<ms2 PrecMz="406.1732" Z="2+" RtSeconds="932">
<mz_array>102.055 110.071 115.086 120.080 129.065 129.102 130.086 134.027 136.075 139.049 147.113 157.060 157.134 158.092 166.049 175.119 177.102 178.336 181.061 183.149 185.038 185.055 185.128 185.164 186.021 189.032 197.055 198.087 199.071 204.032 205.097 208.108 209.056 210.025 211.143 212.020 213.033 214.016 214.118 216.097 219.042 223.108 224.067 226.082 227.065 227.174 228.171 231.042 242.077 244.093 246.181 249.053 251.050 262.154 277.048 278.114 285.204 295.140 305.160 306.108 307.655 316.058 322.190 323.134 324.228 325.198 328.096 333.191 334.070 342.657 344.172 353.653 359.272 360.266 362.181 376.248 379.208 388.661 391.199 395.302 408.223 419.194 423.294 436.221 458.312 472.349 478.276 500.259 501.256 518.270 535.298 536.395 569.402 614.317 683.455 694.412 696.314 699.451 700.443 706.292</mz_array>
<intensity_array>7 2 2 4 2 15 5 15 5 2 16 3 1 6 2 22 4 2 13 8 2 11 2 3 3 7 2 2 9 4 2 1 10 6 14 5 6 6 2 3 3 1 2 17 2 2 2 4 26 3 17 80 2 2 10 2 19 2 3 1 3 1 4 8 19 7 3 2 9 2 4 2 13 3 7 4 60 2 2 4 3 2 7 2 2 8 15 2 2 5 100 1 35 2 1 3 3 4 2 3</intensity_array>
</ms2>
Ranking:
1) DC[+58.0055]GVGFR 99%
PTMs: carboxymethylation on C2
Precursor error: -1.5 ppm
Explained intensity: 43%
Species: Homo sapiens
Neutral mass: 810.332 Da
Order not fixed by the main ion series: none
Fragment ions: 120.080 (immonium F), 158.092 (y1-17), 175.119 (y1), 177.102 (GF-28 internal), 205.097 (GF internal), 214.118 (GVG internal), 219.042 (C[+58.0055]G internal), 249.053 (a2), 277.048 (b2), 305.160 (y2-17), 316.058 (b3-18), 322.190 (y2), 334.070 (b3), 362.181 (y3-17), 379.208 (y3), 478.276 (y4), 518.270 (y5-17), 535.298 (y5), 696.314 (y6)

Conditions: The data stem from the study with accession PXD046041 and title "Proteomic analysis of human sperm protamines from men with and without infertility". Derived from Homo sapiens. Protease for the digest: trypsin. The data come from Orbitrap Fusion Lumos.